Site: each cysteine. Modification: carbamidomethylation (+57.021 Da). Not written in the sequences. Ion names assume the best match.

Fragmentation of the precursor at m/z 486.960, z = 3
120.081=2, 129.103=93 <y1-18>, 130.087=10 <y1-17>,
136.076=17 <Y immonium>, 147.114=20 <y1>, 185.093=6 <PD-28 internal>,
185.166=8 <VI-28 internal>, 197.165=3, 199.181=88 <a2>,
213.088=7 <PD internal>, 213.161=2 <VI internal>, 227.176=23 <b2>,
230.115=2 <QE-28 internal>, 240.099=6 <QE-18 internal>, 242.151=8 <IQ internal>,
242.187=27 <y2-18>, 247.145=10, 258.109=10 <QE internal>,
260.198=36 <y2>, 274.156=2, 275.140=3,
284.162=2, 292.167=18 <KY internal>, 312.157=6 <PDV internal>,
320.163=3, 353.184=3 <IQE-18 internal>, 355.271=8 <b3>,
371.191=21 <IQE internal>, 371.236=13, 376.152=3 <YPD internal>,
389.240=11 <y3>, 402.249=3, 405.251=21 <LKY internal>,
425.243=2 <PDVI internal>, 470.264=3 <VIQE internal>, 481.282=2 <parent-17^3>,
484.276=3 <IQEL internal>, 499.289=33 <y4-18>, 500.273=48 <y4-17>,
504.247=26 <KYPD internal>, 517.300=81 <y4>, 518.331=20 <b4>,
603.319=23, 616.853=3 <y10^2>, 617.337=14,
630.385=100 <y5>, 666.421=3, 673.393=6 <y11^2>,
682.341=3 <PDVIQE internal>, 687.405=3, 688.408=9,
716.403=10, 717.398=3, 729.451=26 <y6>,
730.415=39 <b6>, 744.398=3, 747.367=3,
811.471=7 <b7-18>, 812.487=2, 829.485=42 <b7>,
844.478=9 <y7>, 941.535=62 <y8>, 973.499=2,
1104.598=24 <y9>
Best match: LLKYPDVIQELK
Probability correct: 99%
Modifications: none
Calculated monoisotopic mass: 1457.8494 Da
Bonds covered: 11 of 11
Measured neutral mass: 1457.858 Da

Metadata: Sampled organism(s): Homo sapiens. Peptides were produced with trypsin as the protease. Fragmented by HCD.